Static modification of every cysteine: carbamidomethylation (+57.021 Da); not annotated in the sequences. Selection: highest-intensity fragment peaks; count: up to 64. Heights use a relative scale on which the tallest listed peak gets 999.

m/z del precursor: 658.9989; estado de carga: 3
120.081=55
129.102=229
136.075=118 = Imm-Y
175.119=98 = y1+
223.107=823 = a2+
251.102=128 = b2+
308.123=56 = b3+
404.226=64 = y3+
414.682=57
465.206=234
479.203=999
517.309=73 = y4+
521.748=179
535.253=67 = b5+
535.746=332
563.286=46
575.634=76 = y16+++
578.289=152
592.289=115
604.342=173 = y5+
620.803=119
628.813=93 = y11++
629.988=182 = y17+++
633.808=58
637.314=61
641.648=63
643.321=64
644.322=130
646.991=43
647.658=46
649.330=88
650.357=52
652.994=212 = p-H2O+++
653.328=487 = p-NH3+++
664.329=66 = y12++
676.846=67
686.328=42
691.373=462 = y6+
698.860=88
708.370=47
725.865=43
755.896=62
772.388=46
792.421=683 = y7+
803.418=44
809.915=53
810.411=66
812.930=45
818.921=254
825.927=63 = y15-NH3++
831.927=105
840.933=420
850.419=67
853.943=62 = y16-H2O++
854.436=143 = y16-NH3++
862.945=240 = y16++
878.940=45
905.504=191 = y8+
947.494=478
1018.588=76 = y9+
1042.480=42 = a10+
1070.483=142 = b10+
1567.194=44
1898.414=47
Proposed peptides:
#1 SYGNLLAAELLTSSLQTR with a calcium ion in place of two protons (+37.947 Da); the site is not settled - 0.90

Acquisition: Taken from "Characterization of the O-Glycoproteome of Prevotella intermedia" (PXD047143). Taxonomy: Prevotella intermedia ATCC 25611 = DSM 20706. Digestion enzyme: trypsin. Instrument | Orbitrap Fusion Lumos.